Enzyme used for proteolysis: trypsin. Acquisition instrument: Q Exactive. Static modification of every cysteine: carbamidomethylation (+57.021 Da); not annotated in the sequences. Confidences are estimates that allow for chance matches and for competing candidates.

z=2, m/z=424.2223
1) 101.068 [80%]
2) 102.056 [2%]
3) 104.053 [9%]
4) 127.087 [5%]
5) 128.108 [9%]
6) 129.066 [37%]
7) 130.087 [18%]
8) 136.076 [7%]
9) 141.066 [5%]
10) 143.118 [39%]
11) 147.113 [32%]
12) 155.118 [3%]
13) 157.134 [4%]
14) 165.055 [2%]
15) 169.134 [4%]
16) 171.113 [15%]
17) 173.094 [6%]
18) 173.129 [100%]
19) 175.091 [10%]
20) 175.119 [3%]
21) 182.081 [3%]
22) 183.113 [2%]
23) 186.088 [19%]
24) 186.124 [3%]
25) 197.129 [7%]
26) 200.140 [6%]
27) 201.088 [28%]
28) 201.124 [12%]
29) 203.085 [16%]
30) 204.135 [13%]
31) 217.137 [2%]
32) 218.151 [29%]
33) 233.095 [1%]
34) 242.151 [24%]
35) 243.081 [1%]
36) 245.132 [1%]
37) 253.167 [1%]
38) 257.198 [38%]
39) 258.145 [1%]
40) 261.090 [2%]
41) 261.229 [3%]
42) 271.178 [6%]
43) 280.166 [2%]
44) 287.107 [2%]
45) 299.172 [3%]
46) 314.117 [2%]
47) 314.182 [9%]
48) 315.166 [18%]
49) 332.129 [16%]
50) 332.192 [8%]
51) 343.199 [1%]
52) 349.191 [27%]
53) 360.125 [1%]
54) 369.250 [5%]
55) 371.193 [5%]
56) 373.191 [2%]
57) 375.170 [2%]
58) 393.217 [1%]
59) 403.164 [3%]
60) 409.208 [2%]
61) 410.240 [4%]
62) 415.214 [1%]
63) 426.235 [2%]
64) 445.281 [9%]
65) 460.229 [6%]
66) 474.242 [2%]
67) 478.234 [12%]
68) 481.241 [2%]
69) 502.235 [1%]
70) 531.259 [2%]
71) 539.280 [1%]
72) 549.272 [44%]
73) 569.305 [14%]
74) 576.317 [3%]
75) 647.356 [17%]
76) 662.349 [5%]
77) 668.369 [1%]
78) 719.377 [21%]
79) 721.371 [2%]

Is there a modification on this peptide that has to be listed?
No modification to report.

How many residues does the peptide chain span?
It has 9 residues.

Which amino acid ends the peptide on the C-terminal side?
Residue: lysine (K).

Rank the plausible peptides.
- GAGLAEMAK - confident

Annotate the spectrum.
| m/z | ion |
|---|---|
| 102.056 | imm E |
| 104.053 | imm M |
| 129.066 | b2 |
| 130.087 | y1-NH3 |
| 147.113 | y1 |
| 186.088 | b3 |
| 200.140 | y2-H2O |
| 201.124 | y2-NH3 |
| 218.151 | y2 |
| 242.151 | int AGL |
| 271.178 | a4 |
| 299.172 | b4 |
| 314.117 | int AEM-H2O |
| 332.129 | int AEM |
| 349.191 | y3 |
| 371.193 | int GLAE |
| 403.164 | int AEMA |
| 415.214 | precursor-H2O++ |
| 460.229 | y4-H2O |
| 478.234 | y4 |
| 481.241 | b6-H2O |
| 531.259 | y5-H2O |
| 549.272 | y5 |
| 662.349 | y6 |
| 719.377 | y7 |
Likely interfering peptide: TVAMLQGK (2+), giving y2 204.135, y3 332.192, y4 445.281, y5 576.317, y6 647.356